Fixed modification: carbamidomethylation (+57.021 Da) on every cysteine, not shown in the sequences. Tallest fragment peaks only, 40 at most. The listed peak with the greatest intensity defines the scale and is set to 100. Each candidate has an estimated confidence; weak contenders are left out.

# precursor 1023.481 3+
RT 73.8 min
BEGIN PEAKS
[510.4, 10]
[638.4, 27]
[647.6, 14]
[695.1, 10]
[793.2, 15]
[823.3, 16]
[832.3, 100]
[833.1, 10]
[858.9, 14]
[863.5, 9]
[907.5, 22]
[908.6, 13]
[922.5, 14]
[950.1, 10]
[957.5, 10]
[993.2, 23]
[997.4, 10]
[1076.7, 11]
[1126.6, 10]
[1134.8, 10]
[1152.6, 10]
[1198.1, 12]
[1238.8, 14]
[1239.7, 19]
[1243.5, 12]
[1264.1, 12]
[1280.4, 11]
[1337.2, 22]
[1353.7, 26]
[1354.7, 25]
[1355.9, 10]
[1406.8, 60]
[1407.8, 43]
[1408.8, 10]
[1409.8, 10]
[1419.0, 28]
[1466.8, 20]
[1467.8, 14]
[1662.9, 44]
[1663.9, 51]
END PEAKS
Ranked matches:
1. N[+0.9840]GELEQDYKNTLPVLDSDESYFLYSK: 50%
2. NGELEQ[+0.9840]DYKNTLPVLDSDESYFLYSK: 15%
3. NGELEQDYKN[+0.9840]TLPVLDSDESYFLYSK: 15%
Localization is not certain.
Annotated peaks for the leading candidate:
- y4, 510.4
- b11++, 647.6
- b14-H2O++, 793.2
- y14++, 832.3
- b15++, 858.9
- y7, 907.5
- y7 isotope, 908.6
- a8, 922.5
- y10, 1238.8
- b22++, 1280.4
- y11, 1353.7
- y11 isotope, 1354.7
- b12, 1406.8
- b12 isotope, 1407.8
- y12, 1466.8
- y12 isotope, 1467.8
- y14, 1662.9
- y14 isotope, 1663.9

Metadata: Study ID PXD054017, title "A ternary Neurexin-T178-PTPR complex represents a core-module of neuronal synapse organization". Species listed for the study: Mus musculus and Rattus norvegicus. Sample conditions: material: brain membrane fraction; treatment: affinity purification with anti-GRM4; method: Orbitrap Elite, CID top10. Proteins were proteolysed with trypsin. Which fragmentation method? CID. Fragment masses are of low resolution, good to about 0.5 m/z.